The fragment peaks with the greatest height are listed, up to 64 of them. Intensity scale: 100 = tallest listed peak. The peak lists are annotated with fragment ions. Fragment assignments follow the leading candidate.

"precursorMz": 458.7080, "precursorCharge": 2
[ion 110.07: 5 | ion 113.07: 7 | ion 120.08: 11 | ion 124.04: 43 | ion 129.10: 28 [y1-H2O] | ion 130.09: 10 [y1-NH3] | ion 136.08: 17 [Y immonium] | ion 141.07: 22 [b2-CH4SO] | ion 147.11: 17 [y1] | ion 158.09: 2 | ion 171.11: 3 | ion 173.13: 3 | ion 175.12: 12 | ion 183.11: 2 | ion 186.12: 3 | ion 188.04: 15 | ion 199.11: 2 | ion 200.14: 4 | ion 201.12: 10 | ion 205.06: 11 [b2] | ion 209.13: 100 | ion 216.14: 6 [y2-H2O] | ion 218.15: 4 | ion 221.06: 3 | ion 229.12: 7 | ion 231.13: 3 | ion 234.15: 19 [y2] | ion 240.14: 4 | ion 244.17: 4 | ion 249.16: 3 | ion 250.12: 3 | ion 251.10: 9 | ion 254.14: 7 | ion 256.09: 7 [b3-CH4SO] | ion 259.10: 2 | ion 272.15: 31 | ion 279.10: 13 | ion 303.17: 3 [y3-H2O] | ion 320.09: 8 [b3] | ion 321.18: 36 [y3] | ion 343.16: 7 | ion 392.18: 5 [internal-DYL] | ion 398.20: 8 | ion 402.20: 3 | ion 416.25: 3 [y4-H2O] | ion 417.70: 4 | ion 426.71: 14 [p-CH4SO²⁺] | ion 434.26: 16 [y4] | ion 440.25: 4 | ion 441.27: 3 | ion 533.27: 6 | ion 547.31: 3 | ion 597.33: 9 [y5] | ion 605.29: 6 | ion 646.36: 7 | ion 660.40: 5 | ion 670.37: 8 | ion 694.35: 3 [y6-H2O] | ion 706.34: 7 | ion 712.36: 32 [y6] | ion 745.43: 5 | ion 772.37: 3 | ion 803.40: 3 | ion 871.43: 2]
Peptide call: GM[+15.9949]DYLSSK
Assignment confidence: 0.99
Mods: oxidation on M2 | Molecular formula: C38H61N9O15S | Calculated monoisotopic mass: 915.4008 Da | Precursor error: +0.7 ppm | Cleavages seen: 6 of 7 | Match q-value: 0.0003 | Neutral mass: 915.401 Da

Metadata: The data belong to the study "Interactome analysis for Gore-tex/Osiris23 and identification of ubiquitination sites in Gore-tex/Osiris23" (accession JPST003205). The sample was taken from Drosophila melanogaster. Experimental condition: strain: Schneider 2 (S2) cells; material: cultured cells; medium: Sf-900II serum-free medium. The peptides result from digestion with trypsin.